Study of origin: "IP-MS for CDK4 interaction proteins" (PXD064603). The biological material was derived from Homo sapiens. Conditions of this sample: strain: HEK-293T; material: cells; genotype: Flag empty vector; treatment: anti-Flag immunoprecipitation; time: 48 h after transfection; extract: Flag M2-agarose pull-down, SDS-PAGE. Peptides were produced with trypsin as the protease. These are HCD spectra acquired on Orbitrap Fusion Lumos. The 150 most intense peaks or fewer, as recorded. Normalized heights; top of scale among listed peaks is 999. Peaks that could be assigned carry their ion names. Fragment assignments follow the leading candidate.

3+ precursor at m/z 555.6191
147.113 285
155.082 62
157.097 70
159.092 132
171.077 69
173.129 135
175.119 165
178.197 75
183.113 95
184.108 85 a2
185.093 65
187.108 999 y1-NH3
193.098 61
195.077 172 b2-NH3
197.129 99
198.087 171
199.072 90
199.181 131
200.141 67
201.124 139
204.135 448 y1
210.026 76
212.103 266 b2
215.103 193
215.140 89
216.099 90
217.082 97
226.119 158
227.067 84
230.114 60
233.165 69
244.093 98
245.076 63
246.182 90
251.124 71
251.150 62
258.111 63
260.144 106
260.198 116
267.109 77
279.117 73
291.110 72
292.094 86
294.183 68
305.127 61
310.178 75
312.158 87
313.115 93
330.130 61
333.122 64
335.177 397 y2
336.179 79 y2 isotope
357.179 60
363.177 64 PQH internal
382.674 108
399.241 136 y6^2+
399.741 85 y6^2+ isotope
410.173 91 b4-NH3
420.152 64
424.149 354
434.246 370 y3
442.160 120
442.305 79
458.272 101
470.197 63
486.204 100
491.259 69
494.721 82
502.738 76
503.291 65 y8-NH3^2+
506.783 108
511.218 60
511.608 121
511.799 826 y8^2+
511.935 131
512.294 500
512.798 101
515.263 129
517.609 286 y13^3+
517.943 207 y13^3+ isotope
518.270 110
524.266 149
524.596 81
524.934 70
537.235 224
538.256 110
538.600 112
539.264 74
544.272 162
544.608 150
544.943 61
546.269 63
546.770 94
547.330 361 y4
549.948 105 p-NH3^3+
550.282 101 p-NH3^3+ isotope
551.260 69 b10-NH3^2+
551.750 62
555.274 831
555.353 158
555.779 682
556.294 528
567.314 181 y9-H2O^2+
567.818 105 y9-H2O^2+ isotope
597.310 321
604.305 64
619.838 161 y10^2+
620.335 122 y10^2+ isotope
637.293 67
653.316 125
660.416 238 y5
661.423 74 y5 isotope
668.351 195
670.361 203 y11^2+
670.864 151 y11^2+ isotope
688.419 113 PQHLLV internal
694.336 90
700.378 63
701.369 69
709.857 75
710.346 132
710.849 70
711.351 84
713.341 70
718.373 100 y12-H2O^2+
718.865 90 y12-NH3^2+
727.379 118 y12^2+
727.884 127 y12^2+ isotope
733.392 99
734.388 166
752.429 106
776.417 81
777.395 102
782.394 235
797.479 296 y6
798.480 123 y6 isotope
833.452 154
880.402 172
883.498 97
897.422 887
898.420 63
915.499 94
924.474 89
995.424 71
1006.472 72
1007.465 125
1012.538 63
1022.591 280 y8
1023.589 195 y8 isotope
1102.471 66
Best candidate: NPNTSEPQHLLVMK[Carbamidomethyl], probability 60% / NPNTSEPQHLLVM[Carbamidomethyl]K, probability 15% / another sequence or form, probability 25%